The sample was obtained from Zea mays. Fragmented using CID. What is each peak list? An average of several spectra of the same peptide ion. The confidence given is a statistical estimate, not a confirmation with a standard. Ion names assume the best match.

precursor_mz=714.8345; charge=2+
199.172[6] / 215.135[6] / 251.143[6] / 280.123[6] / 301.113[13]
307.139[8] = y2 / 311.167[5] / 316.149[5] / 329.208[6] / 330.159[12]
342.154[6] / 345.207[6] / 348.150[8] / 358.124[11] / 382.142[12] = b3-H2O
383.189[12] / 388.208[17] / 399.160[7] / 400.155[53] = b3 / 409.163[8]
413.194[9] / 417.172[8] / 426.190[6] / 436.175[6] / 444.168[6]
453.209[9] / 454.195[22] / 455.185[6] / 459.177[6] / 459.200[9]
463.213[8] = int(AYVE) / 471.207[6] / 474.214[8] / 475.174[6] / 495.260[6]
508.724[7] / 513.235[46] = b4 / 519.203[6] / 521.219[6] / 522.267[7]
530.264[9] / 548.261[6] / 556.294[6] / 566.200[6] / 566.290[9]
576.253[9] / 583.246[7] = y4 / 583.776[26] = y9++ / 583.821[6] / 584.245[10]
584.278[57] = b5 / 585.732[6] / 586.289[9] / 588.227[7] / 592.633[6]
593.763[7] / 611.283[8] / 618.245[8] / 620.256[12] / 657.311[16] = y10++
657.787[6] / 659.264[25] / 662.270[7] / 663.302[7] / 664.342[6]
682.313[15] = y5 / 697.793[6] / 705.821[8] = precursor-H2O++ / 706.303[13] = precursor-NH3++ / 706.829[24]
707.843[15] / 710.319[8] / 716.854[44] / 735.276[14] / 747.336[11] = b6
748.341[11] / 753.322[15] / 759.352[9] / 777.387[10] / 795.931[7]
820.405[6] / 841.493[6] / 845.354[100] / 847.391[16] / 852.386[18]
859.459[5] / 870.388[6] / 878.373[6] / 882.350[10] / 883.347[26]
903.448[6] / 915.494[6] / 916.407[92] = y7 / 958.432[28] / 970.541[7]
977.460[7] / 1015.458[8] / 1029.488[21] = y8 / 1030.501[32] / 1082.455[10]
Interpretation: DFHIAYVEFC[Carbamidomethyl]K
Confidence: near certain, 99%
Competing matches: nothing close
Modified residues: carbamidomethylation on C10
Chemical formula: C67H93N15O18S
Monoisotopic mass: 1427.6544 Da
Share of listed intensity explained: 30%
Order taken from the database: E8-F9, C10-K11